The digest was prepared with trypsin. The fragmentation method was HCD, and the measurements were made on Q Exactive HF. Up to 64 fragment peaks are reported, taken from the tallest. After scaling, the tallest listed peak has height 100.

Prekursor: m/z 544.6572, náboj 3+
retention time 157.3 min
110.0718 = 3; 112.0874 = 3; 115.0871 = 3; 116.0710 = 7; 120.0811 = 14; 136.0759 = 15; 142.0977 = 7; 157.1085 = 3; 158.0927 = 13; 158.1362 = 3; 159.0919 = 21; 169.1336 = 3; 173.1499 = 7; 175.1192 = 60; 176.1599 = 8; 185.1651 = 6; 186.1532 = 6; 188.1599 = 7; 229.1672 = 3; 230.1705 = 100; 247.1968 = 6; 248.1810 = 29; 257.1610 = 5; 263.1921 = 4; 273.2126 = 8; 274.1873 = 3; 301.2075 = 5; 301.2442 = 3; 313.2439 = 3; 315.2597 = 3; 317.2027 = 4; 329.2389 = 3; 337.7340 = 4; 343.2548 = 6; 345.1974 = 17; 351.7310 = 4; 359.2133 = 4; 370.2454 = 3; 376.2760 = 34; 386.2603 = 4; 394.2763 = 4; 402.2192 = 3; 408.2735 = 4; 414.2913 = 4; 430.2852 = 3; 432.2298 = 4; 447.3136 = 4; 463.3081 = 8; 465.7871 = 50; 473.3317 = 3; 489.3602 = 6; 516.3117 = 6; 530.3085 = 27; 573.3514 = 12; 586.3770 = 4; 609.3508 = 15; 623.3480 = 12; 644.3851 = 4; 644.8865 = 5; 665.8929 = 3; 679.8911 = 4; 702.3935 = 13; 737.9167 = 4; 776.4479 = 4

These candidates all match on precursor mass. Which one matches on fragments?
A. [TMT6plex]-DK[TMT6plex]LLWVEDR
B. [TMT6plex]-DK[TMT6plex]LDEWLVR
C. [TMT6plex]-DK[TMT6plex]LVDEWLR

B fits best.

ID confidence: 0.99
Explained peaks:
| m/z | ion |
|---|---|
| 112.0874 | imm(R-NH3) |
| 157.1085 | y1-H2O |
| 158.0927 | y1-NH3 |
| 159.0919 | imm(W) |
| 175.1192 | y1 |
| 230.1705 | tag ion |
| 257.1610 | y2-NH3 |
| 274.1873 | y2 |
| 317.2027 | a1 |
| 345.1974 | b1 |
| 351.7310 | b2 2+ |
| 370.2454 | y3-NH3 |
| 408.2735 | b3 2+ |
| 465.7871 | b4 2+ |
| 530.3085 | b5 2+ |
| 573.3514 | y4 |
| 586.3770 | K[TMT6plex]LD internal |
| 623.3480 | b6 2+ |
| 644.3851 | y8 2+ |
| 644.8865 | y8 2+ isotope |
| 679.8911 | b7 2+ |
| 702.3935 | y5 |